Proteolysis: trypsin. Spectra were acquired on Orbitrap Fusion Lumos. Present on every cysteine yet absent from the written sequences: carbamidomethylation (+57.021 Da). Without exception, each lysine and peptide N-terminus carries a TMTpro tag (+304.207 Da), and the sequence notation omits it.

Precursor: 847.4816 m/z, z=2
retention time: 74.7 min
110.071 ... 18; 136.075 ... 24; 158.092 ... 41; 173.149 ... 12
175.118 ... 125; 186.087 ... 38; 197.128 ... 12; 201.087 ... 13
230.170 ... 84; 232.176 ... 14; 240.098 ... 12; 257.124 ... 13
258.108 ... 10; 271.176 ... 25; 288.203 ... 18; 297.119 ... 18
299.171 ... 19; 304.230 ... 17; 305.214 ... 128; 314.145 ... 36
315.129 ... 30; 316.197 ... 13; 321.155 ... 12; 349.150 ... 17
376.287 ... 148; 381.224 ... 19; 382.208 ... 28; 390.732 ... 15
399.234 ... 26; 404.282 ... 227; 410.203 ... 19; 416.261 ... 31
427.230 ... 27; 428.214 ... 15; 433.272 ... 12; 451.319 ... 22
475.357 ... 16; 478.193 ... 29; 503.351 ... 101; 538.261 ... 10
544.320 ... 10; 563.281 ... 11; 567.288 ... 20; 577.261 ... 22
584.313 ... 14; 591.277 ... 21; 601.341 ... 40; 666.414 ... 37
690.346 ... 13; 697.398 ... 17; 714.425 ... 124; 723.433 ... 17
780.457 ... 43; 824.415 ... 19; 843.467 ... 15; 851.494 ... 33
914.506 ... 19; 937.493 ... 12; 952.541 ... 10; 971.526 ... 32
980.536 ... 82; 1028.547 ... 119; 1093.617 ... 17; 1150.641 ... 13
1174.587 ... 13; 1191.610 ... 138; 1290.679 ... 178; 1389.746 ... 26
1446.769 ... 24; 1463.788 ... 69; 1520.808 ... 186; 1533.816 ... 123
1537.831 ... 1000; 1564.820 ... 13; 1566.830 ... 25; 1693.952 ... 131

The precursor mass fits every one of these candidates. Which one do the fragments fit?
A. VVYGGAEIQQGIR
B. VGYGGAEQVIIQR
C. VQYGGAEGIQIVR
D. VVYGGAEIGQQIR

Answer: D

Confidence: 99%
Peak identities:
- 136.075: imm Y
- 158.092: y1-NH3
- 175.118: y1
- 186.087: int(GQ)
- 201.087: int(AE)
- 240.098: int(GAE-H2O)
- 257.124: int(QQ)
- 258.108: int(GAE)
- 271.176: y2-NH3
- 288.203: y2
- 299.171: int(IGQ)
- 305.214: cleaved tag
- 314.145: int(GQQ)
- 315.129: int(GGAE)
- 349.150: int(YGGA)
- 376.287: a1
- 399.234: y3-NH3
- 404.282: b1
- 416.261: y3
- 427.230: int(IGQQ)
- 428.214: int(EIGQ)
- 475.357: a2
- 503.351: b2
- 544.320: y4
- 584.313: y5-NH3
- 601.341: y5
- 666.414: b3
- 697.398: y6-NH3
- 714.425: y6
- 723.433: b4
- 780.457: b5
- 843.467: y7
- 851.494: b6
- 914.506: y8
- 952.541: a7
- 971.526: y9
- 980.536: b7
- 1028.547: y10
- 1093.617: b8
- 1150.641: b9
- 1174.587: y11-NH3
- 1191.610: y11
- 1290.679: y12
- 1693.952: prec